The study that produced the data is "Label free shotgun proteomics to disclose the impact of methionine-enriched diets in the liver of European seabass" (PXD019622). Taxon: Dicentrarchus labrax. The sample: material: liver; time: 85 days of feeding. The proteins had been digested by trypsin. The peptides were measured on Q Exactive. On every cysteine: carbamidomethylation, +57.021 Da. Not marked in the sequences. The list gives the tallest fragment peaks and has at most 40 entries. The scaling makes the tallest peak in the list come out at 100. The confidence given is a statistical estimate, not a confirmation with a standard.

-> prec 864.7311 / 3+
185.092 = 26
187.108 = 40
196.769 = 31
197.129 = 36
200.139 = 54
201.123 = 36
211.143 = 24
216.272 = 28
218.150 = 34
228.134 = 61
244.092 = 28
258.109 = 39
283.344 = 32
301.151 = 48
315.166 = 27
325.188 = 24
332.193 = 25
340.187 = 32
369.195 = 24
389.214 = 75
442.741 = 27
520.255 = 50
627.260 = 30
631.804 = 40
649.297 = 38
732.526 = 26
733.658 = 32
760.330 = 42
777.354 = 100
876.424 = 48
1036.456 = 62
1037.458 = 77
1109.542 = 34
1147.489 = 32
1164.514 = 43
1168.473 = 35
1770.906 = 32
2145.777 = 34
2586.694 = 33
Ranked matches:
1) SVNLDQWTQEQVQCVQEMGNAK [0.99]
Modifications: only the fixed ones
Formula: C107H170N32O39S2
Calculated mass: 2591.1744 Da
Error: -1.1 ppm
Bond coverage: 11 of 21
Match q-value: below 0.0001
Source protein: Arf-GAP domain-containing protein (smap2, A0A8P4G8A5)
Residues: 68-89
Taxon: Dicentrarchus labrax
Neutral mass: 2591.171 Da
Order not shown by the fragments: S1-V2, L4-V12, A21-K22
Ions assigned:
218.150	y2
332.193	y3
389.214	y4
520.255	y5
649.297	y6
777.354	y7
876.424	y8
1036.456	y9
1164.514	y10
187.108	b2
301.151	b3
200.139	y2-H2O
201.123	y2-NH3
315.166	y3-NH3
760.330	y7-NH3
1147.489	y10-NH3
228.134	int NL
244.092	int DQ
258.109	int QE
1037.458	y9+i